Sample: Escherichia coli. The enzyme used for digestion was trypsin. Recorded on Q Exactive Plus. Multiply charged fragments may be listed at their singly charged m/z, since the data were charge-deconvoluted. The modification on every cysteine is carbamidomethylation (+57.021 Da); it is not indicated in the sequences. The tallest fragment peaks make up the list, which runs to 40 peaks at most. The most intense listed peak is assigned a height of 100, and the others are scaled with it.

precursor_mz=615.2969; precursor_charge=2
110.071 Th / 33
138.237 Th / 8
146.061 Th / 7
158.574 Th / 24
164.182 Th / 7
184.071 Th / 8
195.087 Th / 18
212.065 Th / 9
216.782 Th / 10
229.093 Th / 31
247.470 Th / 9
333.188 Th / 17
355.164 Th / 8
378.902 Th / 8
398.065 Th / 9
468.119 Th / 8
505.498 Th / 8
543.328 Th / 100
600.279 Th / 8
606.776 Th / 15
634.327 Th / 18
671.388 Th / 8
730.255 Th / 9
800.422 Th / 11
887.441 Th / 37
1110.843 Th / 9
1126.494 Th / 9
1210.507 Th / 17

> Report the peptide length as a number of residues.
It has 11 residues.

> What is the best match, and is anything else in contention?
NNNSEQPIGTR
Conf.: 0.99

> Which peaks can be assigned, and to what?
333.188 y3, 543.328 y5, 671.388 y6, 800.422 y7, 887.441 y8, 229.093 b2, 212.065 b2-17, 606.776 p-17(2+), 355.164 EQP internal